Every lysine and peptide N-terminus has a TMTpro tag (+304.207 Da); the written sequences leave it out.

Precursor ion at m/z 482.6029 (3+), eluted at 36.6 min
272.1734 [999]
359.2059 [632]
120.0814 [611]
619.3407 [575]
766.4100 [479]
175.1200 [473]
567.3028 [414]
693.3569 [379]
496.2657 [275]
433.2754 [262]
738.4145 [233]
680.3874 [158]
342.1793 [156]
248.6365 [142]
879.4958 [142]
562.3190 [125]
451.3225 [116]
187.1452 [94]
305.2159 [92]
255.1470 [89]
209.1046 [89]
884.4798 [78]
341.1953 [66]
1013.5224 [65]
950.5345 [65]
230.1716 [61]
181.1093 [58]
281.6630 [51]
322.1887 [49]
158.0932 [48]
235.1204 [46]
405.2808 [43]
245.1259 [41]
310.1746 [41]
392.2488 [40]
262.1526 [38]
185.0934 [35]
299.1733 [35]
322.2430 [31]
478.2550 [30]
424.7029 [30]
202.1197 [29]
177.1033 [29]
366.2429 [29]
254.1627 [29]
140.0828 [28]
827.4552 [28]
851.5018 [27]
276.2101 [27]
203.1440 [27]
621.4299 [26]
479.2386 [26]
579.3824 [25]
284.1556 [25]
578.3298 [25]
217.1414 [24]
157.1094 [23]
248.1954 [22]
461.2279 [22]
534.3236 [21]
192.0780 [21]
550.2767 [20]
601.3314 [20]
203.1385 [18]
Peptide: QEGFLAHPSR
Confidence: confident, 99%
Other candidates: -
PTMs: only the fixed ones
Molecular formula: C58[13C]7H101N17[15N]2O18
Theoretical neutral mass: 1444.7748 Da
Mass error: +8.4 ppm
Bond coverage: 9 of 9
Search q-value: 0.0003
Stretches of unproven order: none
Peak assignments: 120.08 (imm(F)) | 157.11 (y1-H2O) | 158.09 (y1-NH3) | 175.12 (y1) | 181.11 (int AH-CO) | 185.09 (int PS) | 209.10 (int AH) | 235.12 (int HP) | 245.13 (y2-NH3) | 248.64 (y4^2) | 262.15 (y2) | 284.16 (y5^2) | 305.22 (tag ion) | 322.19 (int LAH) | 341.20 (y3-H2O) | 342.18 (y3-NH3) | 359.21 (y3) | 405.28 (a1) | 433.28 (b1) | 478.26 (y4-H2O) | 479.24 (y4-NH3) | 496.27 (y4) | 534.32 (a2) | 550.28 (y5-NH3) | 562.32 (b2) | 567.30 (y5) | 601.33 (b3-H2O) | 619.34 (b3) | 680.39 (y6) | 738.41 (a4) | 766.41 (b4) | 827.46 (y7) | 851.50 (a5) | 879.50 (b5) | 884.48 (y8) | 950.53 (b6) | 1013.52 (y9)

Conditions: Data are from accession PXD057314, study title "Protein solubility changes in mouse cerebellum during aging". The sample material stems from Mus musculus. The study examines how protein solubility in mouse cerebellum changes with age, profiling soluble and insoluble (insolubilome) tissue fractions. Samples were pooled in one 18-plex TMT set, and each run is one basic pH reverse phase fraction of that pooled mix. The sample: run type: fraction series; material: cerebellum; fraction: 64. Protease: trypsin. MS instrument: Orbitrap Exploris 480 | fragmentation: HCD.